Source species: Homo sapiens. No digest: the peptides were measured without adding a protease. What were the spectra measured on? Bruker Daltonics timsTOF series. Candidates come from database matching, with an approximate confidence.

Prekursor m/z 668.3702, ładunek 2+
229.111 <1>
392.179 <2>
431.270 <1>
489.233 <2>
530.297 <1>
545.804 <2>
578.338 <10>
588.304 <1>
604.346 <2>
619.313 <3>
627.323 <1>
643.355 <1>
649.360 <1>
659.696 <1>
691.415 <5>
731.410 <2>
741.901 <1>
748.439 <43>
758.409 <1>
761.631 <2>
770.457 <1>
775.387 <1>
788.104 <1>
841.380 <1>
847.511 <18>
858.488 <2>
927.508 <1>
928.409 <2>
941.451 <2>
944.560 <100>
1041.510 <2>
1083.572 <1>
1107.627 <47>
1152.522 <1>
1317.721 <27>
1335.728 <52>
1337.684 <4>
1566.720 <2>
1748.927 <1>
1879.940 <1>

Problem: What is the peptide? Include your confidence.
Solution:
  EVYPVGIFQKR	secure

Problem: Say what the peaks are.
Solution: 392.179: b3; 431.270: y3; 489.233: b4; 545.804: y9-NH3(2+); 578.338: y4; 588.304: b5; 691.415: y5; 731.410: y6-NH3; 748.439: y6; 758.409: b7; 847.511: y7; 944.560: y8; 1107.627: y9; 1335.728: parent

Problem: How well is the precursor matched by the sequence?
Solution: The calculated m/z equals 668.3746; accordingly, the error equals -6.6 ppm.

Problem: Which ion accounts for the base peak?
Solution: Peak at m/z 944.560, assigned y8: the last 8 residues (PVGIFQKR), charge 1+.

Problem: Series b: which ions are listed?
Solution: b3, b4, b5 and b7.

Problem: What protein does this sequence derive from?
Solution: Mitotic spindle assembly checkpoint protein MAD2B (MAD2L2, Q9UI95), residues 35 to 45.